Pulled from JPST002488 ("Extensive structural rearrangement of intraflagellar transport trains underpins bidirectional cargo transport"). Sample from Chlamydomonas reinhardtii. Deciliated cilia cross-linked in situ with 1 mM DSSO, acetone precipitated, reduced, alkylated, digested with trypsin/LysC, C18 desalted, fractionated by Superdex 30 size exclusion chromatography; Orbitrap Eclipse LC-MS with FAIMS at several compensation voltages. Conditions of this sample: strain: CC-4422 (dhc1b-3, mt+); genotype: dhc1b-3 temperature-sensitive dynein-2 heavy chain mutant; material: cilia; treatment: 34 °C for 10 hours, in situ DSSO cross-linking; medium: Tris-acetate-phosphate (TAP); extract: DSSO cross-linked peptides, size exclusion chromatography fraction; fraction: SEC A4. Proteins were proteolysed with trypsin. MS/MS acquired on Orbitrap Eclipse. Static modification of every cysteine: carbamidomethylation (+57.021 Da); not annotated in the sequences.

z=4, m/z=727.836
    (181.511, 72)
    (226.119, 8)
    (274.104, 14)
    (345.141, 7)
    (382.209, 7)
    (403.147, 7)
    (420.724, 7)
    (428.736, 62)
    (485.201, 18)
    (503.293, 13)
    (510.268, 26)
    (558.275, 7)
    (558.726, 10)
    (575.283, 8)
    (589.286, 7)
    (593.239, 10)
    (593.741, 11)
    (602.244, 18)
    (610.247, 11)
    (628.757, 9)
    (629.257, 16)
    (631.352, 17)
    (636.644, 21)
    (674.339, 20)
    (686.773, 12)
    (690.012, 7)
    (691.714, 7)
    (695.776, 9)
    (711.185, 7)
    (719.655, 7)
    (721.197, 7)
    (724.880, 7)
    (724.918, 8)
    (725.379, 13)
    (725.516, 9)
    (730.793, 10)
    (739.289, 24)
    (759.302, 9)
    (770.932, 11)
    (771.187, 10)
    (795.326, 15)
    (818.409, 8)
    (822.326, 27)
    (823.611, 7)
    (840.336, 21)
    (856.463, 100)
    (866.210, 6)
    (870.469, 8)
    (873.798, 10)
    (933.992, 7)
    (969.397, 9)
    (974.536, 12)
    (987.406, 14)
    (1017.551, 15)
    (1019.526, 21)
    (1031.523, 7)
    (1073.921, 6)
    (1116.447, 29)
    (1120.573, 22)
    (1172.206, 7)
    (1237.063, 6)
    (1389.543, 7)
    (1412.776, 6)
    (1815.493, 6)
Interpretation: [Acetyl]-SDHEVETFESADAGASLTYPQQAGTVR (99%)
Modifications: acetylation on the N-terminus; Formula: C123H186N34O48; Explained intensity: 57%; Bond coverage: 14 of 26; From protein: Eukaryotic translation initiation factor 5A (CHLRE_02g097400v5, A8I297); Position in protein: 2-28; Species: Chlamydomonas reinhardtii; Precursor neutral mass: 2907.315 Da; Stretches of unproven order: S1-V5, A11-D12, A15-L17, P20-Q21, A23-R27
Peaks accounted for:
- int. PQ, 226.119
- int. SAD, 274.104
- int. SADA, 345.141
- int. ESAD, 403.147
- y8^2+, 428.736
- b8-H2O^2+, 485.201
- y5, 503.293
- y9^2+, 510.268
- b9^2+, 558.726
- b10-H2O^2+, 593.239
- b10-H2O^2+ isotope, 593.741
- b10^2+, 602.244
- b5, 610.247
- b11-H2O^2+, 628.757
- y6, 631.352
- y14^2+, 724.880
- b13^2+, 730.793
- b6, 739.289
- b14^2+, 759.302
- b7-H2O, 822.326
- b7, 840.336
- y8, 856.463
- b8-H2O, 969.397
- b8, 987.406
- y9, 1019.526
- b9, 1116.447
- y10, 1120.573
- b12, 1389.543